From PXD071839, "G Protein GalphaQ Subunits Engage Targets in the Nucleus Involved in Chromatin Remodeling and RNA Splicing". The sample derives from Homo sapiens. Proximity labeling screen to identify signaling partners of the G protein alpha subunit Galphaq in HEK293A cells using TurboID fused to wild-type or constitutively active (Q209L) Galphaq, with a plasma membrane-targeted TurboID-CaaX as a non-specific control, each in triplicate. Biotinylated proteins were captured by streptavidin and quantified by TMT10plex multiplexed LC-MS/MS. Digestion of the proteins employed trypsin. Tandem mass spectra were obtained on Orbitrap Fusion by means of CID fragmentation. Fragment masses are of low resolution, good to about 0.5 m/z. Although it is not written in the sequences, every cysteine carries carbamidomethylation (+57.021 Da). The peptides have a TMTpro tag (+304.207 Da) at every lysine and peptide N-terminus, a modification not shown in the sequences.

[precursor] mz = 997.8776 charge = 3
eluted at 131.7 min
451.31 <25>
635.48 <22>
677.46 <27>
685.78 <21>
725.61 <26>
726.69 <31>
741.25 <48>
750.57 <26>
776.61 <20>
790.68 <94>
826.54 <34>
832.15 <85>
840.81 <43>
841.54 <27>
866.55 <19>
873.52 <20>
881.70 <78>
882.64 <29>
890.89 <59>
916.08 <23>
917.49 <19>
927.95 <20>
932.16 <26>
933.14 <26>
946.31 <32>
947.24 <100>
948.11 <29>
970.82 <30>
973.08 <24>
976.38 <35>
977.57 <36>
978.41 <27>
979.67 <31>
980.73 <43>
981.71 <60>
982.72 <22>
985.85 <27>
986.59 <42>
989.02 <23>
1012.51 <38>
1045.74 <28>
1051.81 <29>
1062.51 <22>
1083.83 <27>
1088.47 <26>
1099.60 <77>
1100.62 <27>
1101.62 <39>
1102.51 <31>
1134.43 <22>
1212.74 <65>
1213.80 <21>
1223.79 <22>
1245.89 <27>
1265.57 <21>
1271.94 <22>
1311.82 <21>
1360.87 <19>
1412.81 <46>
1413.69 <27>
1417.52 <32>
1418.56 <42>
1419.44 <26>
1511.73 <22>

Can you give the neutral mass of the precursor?
That works out to 2990.611 Da: (m/z − 1.00728) × 3.

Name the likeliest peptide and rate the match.
ELVNLIDNHQVTVISGETGCGK
Chance of being right: 0.99
Other contenders: n/a

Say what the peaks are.
451.31 [y1]; 741.25 [b10^2]; 790.68 [b11^2]; 826.54 [y5]; 832.15 [b12-18^2]; 840.81 [b12^2]; 873.52 [b5]; 881.70 [b13-18^2]; 890.89 [b13^2]; 946.31 [y15^2]; 947.24 [b14^2]; 981.71 [b15-18^2]; 986.59 [b6]; 1012.51 [y7]; 1083.83 [b17^2]; 1099.60 [y8]; 1100.62 [y8 M+1]; 1101.62 [b7]; 1102.51 [b7 M+1]; 1134.43 [b18^2]; 1212.74 [y9]; 1213.80 [y9 M+1]; 1311.82 [y10]; 1412.81 [y11]; 1413.69 [y11 M+1]; 1511.73 [y12]

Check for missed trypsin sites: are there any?
Count: 0.

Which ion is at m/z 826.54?
The peak at m/z 826.54 comes from y5, that is, the last 5 residues (TGCGK), charge 1+.

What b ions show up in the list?
b5, b6, b7, b10, b11, b12, b13, b14, b17 and b18.

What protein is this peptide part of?
ATP-dependent DNA/RNA helicase DHX36 (DHX36, Q9H2U1), residues 215 to 236.